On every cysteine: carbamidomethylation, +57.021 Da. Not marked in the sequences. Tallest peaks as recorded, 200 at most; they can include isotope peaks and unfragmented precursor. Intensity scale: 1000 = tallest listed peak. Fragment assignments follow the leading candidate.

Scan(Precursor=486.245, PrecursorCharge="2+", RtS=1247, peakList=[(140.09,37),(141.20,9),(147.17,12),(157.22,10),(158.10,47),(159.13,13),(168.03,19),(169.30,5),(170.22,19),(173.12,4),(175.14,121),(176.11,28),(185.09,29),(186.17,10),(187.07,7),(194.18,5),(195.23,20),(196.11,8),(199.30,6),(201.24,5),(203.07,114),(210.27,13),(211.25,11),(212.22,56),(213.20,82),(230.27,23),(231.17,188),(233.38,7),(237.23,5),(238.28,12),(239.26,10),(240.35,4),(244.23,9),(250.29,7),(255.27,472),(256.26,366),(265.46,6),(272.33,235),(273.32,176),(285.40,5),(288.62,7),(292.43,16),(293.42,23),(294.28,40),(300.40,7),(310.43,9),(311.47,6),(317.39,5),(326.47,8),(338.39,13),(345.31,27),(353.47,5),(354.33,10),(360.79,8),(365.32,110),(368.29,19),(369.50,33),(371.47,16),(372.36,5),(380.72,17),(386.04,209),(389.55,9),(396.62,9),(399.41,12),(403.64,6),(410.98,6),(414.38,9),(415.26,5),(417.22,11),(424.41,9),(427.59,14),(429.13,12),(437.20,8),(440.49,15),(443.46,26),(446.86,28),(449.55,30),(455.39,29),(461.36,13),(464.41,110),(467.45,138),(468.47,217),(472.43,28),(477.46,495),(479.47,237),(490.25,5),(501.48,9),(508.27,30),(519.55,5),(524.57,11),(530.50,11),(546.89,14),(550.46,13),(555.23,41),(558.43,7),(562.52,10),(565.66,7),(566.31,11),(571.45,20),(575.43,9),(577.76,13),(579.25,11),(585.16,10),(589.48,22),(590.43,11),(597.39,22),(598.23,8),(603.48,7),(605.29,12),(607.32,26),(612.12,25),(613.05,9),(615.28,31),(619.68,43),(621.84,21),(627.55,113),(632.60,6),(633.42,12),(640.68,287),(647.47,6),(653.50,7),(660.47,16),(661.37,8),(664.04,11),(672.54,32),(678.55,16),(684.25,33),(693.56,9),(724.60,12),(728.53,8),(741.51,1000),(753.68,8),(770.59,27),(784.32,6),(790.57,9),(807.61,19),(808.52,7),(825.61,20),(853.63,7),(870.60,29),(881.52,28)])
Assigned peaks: [(741.51, "y6"), (477.46, "precursor-H2O²⁺"), (231.17, "b2"), (203.07, "a2"), (627.55, "y5"), (464.41, "y4"), (365.32, "y3"), (213.20, "b2-H2O"), (294.28, "y2"), (508.27, "b4"), (870.60, "y7"), (345.31, "b3"), (607.32, "b5"), (589.48, "b5-H2O"), (590.43, "b5-H2O isotope")]
Interpretation: TENYVAFK
ID confidence: confident, 99%
Elemental formula: C45H66N10O14 | Theoretical neutral mass: 970.4760 Da | Cleavages seen: 6 of 7 | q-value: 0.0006 | Measured neutral mass: 970.475 Da | Order not shown by the fragments: F7-K8

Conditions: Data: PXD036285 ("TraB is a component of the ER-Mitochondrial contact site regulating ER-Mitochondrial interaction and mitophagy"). The origin of the sample is Arabidopsis thaliana. The sample: material: cell suspension culture; strain: PSB-D. Protein cleavage by trypsin. Mass spectrometer: LTQ Orbitrap Velos. MS2 resolution: low (0.5 m/z tolerance).